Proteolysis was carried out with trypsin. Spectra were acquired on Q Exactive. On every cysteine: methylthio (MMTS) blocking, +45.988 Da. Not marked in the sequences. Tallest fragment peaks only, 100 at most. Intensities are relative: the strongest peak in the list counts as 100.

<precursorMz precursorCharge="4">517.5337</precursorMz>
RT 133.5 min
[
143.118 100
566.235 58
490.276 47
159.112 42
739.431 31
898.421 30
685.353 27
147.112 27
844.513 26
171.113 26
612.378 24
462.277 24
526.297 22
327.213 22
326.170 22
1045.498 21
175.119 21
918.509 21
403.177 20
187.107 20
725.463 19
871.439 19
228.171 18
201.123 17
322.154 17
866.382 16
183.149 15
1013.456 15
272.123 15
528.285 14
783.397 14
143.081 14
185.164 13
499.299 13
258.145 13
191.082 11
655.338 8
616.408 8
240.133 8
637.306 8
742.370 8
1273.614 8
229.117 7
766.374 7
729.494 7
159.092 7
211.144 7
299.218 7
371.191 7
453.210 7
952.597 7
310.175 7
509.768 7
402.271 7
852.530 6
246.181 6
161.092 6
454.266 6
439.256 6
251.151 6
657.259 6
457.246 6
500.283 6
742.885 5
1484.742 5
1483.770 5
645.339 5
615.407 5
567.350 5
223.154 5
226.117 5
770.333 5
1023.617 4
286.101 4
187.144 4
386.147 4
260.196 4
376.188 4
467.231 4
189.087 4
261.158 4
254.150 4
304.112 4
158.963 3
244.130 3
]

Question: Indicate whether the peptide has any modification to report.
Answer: None to report.

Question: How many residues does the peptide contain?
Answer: Number of residues: 18.

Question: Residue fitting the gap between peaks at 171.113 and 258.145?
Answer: A difference of 87.032 is observed; it matches serine (S), residue mass 87.032.

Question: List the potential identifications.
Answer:
1) GLSVVKPLDIFDQEHIEK	99%

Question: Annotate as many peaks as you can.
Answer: 143.118 a2+, 898.421 y7+, 147.112 y1+, 171.113 b2+, 526.297 y4+, 326.170 int PLD, 1045.498 y8+, 783.397 y6+, 258.145 b3+, 655.338 y5+, 240.133 b3-H2O+, 637.306 y10++, 742.370 y12++, 1273.614 y10+, 766.374 y6-NH3+, 454.266 int KPLD, 439.256 int PLDI, 567.350 b6-NH3+, 376.188 int DIF

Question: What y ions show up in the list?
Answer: y1, y4, y5, y6, y7, y8, y10 and y12.

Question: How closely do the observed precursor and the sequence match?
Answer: The error is +0.4 ppm relative to the theoretical m/z of 517.5335.